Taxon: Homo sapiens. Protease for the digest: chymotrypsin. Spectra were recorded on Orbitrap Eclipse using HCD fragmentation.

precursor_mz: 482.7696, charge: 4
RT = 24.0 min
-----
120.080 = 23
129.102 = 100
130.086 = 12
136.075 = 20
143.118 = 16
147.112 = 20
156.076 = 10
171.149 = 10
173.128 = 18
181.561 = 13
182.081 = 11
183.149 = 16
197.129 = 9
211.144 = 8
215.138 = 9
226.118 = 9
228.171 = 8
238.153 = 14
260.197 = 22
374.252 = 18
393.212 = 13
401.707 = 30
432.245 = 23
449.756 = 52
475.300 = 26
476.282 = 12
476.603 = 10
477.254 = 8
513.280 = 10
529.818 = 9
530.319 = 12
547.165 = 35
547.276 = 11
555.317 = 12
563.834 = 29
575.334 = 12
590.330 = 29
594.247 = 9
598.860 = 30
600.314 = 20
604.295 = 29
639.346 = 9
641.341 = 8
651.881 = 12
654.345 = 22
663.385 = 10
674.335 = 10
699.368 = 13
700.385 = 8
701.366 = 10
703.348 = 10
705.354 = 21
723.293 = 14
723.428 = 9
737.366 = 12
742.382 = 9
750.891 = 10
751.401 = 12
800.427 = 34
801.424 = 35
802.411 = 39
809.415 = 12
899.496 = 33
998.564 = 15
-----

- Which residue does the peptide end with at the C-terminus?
  Residue: lysine (K).

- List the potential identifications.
  KVVTVTRNLDPDDTARK
How sure: 99%

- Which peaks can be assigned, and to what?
  129.102: y1-18, 130.086: y1-17, 147.112: y1, 211.144: b2-17, 228.171: b2, 238.153: y4^2, 374.252: y3, 401.707: y7^2, 475.300: y4, 555.317: b10-17^2, 563.834: b10^2, 590.330: y5, 701.366: y12^2, 705.354: y6, 742.382: y13-17^2, 750.891: y13^2, 801.424: y14^2, 802.411: y7

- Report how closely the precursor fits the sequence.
  Referenced to the computed m/z of 482.7694, the error is +0.3 ppm.

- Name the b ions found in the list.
  b2 and b10.

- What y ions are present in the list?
  y1, y3, y4, y5, y6, y7, y12, y13 and y14.

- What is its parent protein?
  SH3 and multiple ankyrin repeat domains protein 2 (SHANK2, Q9UPX8), residues 715 to 731.